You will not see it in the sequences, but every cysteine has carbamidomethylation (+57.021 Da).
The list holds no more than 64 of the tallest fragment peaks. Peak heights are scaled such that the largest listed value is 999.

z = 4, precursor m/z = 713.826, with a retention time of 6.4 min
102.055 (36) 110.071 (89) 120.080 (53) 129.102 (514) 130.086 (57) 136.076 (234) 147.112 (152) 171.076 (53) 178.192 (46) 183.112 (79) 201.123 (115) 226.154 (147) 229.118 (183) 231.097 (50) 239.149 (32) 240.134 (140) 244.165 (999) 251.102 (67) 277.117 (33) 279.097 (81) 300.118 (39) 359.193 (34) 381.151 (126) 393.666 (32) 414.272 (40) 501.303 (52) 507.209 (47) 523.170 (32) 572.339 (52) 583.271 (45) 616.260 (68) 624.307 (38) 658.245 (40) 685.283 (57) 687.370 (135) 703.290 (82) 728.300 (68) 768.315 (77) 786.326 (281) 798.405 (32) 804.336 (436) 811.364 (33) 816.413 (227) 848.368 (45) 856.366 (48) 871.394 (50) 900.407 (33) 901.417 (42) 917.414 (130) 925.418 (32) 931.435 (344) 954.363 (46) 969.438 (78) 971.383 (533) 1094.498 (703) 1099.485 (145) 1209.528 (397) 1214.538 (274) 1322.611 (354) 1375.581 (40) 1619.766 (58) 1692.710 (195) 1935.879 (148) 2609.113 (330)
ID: KQEDDSTISTEFEKPSENYHQDPK (prob. 0.90)
Monoisotopic mass: 2851.2784 Da
Cleavages seen: 11 of 23
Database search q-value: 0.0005
Observed mass: 2851.275 Da
Explained peaks:
102.055 (36)(Imm-E) 110.071 (89)(Imm-H) 120.080 (53)(b2-H2O^2) 129.102 (514)(y1-H2O) 130.086 (57)(y1-NH3) 136.076 (234)(Imm-Y) 147.112 (152)(y1) 171.076 (53)(unknown) 178.192 (46)(unknown) 183.112 (79)(internal-IS-H2O) 201.123 (115)(internal-IS) 226.154 (147)(y2-H2O) 229.118 (183)(unknown) 231.097 (50)(internal-TE) 239.149 (32)(b2-H2O) 240.134 (140)(b2-NH3) 244.165 (999)(y2) 251.102 (67)(unknown) 277.117 (33)(internal-EF) 279.097 (81)(unknown) 300.118 (39)(b5-NH3^2) 359.193 (34)(y3) 381.151 (126)(internal-HQD) 393.666 (32)(b7-H2O^2) 414.272 (40)(unknown) 501.303 (52)(unknown) 507.209 (47)(internal-TEFE) 523.170 (32)(unknown) 572.339 (52)(unknown) 583.271 (45)(y14^3) 616.260 (68)(b5) 624.307 (38)(y5) 658.245 (40)(unknown) 685.283 (57)(b6-H2O) 687.370 (135)(unknown) 703.290 (82)(b6) 728.300 (68)(internal-PSENYH) 768.315 (77)(unknown) 786.326 (281)(b7-H2O) 798.405 (32)(unknown) 804.336 (436)(b7) 811.364 (33)(b14-NH3^2) 816.413 (227)(unknown) 848.368 (45)(unknown) 856.366 (48)(unknown) 871.394 (50)(unknown) 900.407 (33)(b8-NH3) 901.417 (42)(y7) 917.414 (130)(b8) 925.418 (32)(unknown) 931.435 (344)(unknown) 954.363 (46)(unknown) 969.438 (78)(unknown) 971.383 (533)(unknown) 1094.498 (703)(unknown) 1099.485 (145)(y9-H2O) 1209.528 (397)(unknown) 1214.538 (274)(y10) 1322.611 (354)(unknown) 1375.581 (40)(unknown) 1619.766 (58)(unknown) 1692.710 (195)(unknown) 1935.879 (148)(y16) 2609.113 (330)(b22)

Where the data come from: Enzyme: trypsin. MS used: Orbitrap Fusion Lumos.